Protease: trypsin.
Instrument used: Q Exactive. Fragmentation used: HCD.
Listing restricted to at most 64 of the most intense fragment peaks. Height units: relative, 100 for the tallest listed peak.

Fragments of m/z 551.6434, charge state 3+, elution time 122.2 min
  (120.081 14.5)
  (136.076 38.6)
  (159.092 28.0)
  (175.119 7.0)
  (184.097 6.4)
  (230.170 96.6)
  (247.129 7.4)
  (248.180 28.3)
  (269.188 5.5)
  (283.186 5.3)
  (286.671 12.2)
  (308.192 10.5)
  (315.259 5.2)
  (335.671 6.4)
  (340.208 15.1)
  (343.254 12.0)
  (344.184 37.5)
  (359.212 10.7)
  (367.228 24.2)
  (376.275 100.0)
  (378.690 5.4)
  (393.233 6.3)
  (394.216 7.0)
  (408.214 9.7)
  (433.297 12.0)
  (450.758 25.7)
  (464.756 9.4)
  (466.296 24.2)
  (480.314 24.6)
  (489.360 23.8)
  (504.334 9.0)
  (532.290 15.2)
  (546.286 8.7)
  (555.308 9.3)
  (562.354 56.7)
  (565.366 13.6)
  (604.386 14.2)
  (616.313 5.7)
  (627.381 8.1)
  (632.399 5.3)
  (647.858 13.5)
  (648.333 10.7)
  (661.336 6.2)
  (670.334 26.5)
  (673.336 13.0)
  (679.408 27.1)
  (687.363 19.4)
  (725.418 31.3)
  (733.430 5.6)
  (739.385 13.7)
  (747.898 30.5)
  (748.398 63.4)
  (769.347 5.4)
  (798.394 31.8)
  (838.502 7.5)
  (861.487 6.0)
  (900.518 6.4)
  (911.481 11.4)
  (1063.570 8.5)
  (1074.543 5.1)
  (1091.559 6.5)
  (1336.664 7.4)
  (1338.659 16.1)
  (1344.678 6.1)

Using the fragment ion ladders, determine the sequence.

The precursor sits at m/z 551.6434 with charge 3+, so the neutral mass is 1651.908 Da.

y series, C-terminal end first, starting from the mass of water plus a proton (19.018):
y1 376.275: +357.257 = K(+229.16)
y2 562.354: +186.079 = W
y3 725.418: +163.064 = Y
y4 838.502: +113.084 = L/I
Interval from the last y ion to the full peptide (MH+): 814.41 = residues left unassigned

Series: b; read from: N-terminus; start: a proton (1.007):
b1 359.212: +358.205 = E with the terminal +229.16
b 687.363: +328.151 = residues left unassigned
b 1091.559: +404.196 = residues left unassigned
Remainder from the last b ion to MH+ minus water: 543.35 = possibly K(+229.16) + W (order not shown)

Across the two ladders, b 687.363 to the complement of y 838.502: 128.06 = Q

These singly charged ions give only part of the sequence: [TMT6plex]-E[328.151 Da]QLYWK[TMT6plex]. I and L are not distinguished.

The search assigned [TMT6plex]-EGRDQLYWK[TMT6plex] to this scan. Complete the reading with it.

GRD weighs 328.150, for the gap of 328.151.
The peptide's calculated mass is 1651.909 Da.

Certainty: very strong
Explained peaks: 136.076 is imm. Y | 159.092 is imm. W | 230.170 is whole tag | 286.671 is b(3)^2+ | 335.671 is b(4)-17^2+ | 344.184 is b(4)^2+ | 359.212 is b(1) | 376.275 is y(1) | 408.214 is b(5)^2+ | 464.756 is b(6)^2+ | 532.290 is y(6)-18^2+ | 546.286 is b(7)^2+ | 555.308 is b(3)-17 | 562.354 is y(2) | 647.858 is y(8)^2+ | 670.334 is b(4)-17 | 687.363 is b(4) | 725.418 is y(3) | 798.394 is b(5)-17 | 838.502 is y(4) | 911.481 is b(6)-17 | 1063.570 is y(6)-18 | 1074.543 is b(7)-17 | 1091.559 is b(7)